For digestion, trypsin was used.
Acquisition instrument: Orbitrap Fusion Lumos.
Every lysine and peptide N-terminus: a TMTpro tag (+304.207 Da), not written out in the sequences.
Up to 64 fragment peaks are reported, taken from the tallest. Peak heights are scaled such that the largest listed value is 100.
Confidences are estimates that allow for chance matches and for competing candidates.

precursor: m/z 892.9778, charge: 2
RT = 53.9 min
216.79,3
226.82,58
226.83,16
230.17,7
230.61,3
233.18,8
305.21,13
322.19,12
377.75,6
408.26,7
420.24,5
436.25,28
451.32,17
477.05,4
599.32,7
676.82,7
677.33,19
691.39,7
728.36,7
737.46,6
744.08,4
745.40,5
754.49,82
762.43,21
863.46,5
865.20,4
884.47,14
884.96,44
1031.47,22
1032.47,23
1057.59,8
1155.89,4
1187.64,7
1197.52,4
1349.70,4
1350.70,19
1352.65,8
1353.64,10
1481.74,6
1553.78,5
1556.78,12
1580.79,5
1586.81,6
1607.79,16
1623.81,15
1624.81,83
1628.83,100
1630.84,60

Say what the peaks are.
451.32 [y1]; 754.49 [y3]; 1057.59 [y6]; 1349.70 [y8]; 436.25 [b1]; 599.32 [b2]; 728.36 [b3]; 1031.47 [b6]; 737.46 [y3-NH3]; 408.26 [a1]; 884.47 [precursor-NH3++]; 305.21 [cleaved tag]; 1032.47 [b6 isotope]

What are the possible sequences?
MYETSDFRK
Match confidence: secure, 98%

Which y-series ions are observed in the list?
y1, y3, y6 and y8.